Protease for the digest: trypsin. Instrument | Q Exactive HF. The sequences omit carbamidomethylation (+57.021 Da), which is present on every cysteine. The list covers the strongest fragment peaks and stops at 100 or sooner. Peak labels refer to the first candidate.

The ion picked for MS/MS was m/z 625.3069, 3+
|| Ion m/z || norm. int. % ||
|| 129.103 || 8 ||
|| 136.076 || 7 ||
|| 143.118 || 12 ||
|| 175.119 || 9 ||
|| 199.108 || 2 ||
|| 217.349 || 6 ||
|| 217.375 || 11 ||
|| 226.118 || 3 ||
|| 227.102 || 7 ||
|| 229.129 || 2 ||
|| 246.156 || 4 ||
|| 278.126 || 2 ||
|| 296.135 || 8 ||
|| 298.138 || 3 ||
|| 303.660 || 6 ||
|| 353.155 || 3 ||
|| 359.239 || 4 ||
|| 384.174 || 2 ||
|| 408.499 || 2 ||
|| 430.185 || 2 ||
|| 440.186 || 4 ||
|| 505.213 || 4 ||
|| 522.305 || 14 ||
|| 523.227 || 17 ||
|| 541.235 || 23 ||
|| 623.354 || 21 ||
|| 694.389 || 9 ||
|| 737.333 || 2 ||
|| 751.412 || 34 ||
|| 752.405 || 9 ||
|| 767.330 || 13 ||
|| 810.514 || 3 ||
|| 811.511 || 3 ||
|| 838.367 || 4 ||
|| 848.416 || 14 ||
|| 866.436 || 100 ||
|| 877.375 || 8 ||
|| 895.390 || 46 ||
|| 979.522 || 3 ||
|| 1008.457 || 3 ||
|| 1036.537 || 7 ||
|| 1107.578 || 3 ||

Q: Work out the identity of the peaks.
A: 175.119 (y1), 246.156 (y2), 359.239 (y3), 522.305 (y4), 623.354 (y5), 694.389 (y6), 751.412 (y7), 866.436 (y8), 979.522 (y9), 1036.537 (y10), 1107.578 (y11), 296.135 (b3), 353.155 (b4), 440.186 (b5), 541.235 (b6), 767.330 (b8), 384.174 (b8^2), 838.367 (b9), 895.390 (b10), 229.129 (y2-NH3), 848.416 (y8-H2O), 278.126 (b3-H2O), 523.227 (b6-H2O), 877.375 (b10-H2O), 199.108 (TP internal), 227.102 (PE internal), 298.138 (PEA internal), 136.076 (Y immonium)

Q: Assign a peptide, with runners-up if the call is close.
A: SAHGSTPEAGIN(deam)GATYLAR
How sure: 0.99
Other candidates: none in contention

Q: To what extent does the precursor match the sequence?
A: Theory gives m/z 625.3061; the error is then +1.2 ppm.

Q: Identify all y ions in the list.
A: y1, y2, y3, y4, y5, y6, y7, y8, y9, y10 and y11.

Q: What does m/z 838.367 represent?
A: Peak at m/z 838.367, assigned b9: the first 9 residues (SAHGSTPEA), charge 1+.

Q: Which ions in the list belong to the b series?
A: b3, b4, b5, b6, b8, b9 and b10.